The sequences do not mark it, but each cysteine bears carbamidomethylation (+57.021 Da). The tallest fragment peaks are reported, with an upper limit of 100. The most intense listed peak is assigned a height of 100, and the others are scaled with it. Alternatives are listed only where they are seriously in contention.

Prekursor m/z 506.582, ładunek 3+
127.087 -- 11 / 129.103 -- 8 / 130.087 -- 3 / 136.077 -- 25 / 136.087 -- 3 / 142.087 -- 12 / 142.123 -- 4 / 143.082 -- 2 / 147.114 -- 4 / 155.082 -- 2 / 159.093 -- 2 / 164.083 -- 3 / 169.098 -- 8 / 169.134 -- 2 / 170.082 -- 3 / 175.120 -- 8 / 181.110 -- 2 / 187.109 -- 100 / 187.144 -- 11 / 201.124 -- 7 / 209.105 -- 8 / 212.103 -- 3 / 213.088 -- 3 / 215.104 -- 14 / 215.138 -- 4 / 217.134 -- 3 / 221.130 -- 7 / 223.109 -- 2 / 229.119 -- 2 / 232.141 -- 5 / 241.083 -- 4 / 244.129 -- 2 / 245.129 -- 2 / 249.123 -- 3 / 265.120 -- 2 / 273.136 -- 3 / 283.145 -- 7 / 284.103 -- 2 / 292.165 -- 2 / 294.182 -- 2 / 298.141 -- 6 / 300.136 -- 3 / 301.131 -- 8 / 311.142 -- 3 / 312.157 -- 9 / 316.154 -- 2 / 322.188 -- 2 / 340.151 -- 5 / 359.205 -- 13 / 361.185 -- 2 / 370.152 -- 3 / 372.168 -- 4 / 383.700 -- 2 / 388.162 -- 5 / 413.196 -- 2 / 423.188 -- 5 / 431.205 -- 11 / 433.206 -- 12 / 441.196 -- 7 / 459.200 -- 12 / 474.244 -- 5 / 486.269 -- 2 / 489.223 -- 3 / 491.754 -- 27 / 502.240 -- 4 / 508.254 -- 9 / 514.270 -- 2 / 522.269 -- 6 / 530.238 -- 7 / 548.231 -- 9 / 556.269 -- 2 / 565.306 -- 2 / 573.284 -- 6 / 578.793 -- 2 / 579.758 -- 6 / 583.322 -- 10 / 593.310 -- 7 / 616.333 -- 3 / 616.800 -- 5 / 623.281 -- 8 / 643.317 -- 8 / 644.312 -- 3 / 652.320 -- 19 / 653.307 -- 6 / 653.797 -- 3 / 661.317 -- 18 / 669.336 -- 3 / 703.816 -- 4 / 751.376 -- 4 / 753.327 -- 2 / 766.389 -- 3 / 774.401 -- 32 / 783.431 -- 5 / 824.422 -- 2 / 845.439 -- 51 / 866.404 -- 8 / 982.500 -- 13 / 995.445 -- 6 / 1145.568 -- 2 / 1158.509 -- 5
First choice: DVASYHALLDREE (99%)
PTMs: none
Intensity explained: 53%
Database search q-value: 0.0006
Protein match: Phakinin (BFSP2, Q13515)
Residues: 401-413
Protein's organism: Homo sapiens
Termini: one end was not made by the enzyme
What each peak is:
- 187.109: a2
- 845.439: y7
- 774.401: y6
- 491.754: y8^2
- 136.077: imm Y
- 652.320: y11^2
- 661.317: y5
- 215.104: b2
- 982.500: y8
- 433.206: y3
- 459.200: int(ASYH)
- 548.231: y4
- 209.105: int(HA)
- 301.131: int(YH)
- 201.124: int(LD-28)
- 573.284: y9^2
- 616.800: y10^2
- 388.162: int(SYH)
- 372.168: int(YHA)
- 273.136: int(YH-28)
- 370.152: int(SYH-18)
- 229.119: int(LD)
- 181.110: int(HA-28)
- 1145.568: y9
- 322.188: int(HAL)

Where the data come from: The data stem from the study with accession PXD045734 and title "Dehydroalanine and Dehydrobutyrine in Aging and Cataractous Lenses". Material from Homo sapiens was analysed. Sample details: material: lens fiber cells; extract: urea-insoluble fraction; lens region: outer nucleus. The enzyme used for digestion was trypsin. Instrument: Q Exactive (fragmentation by HCD).